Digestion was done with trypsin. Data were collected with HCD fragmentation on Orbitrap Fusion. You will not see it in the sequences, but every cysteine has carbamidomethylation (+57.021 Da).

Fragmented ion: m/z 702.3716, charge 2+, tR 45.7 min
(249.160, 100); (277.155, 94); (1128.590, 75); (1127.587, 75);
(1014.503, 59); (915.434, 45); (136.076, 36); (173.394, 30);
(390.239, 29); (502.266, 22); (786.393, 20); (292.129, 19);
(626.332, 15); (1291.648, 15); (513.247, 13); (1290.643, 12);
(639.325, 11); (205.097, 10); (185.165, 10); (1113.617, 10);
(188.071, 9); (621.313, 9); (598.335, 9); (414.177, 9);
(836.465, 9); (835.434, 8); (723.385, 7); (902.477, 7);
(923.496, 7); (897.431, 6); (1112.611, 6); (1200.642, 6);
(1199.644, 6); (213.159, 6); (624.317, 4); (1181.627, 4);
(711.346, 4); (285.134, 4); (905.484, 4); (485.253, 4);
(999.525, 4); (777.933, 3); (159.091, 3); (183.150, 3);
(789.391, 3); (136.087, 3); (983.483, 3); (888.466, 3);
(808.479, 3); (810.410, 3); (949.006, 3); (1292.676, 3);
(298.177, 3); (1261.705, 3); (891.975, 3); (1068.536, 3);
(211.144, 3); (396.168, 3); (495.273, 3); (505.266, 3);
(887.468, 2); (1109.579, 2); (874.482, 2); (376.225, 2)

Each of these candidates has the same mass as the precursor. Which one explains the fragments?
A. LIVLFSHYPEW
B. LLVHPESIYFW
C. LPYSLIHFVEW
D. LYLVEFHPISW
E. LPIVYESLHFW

D - LYLVEFHPISW. The number of matched b and y ions is 3 for A, 3 for B, 4 for C, 15 for D and 4 for E.

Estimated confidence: 99%
Matched peaks: 205.10 [y1], 292.13 [y2], 502.27 [y4], 639.33 [y5], 786.39 [y6], 915.43 [y7], 1014.50 [y8], 1127.59 [y9], 1290.64 [y10], 277.16 [b2], 390.24 [b3], 902.48 [b7], 999.53 [b8], 1112.61 [b9], 1199.64 [b10], 621.31 [y5-H2O], 897.43 [y7-H2O], 1109.58 [y9-H2O], 1181.63 [b10-H2O], 249.16 [a2], 874.48 [a7], 183.15 [PI-CO internal], 185.17 [LV-CO internal], 211.14 [PI internal], 213.16 [LV internal], 285.13 [FH internal], 298.18 [PIS internal], 376.23 [YLV internal], 396.17 [EFH-H2O internal], 414.18 [EFH internal], 495.27 [FHPI internal], 505.27 [YLVE internal], 513.25 [VEFH internal], 136.08 [imm. Y], 159.09 [imm. W], 1128.59 [y9 M+1], 1200.64 [b10 M+1], 1291.65 [y10 M+1]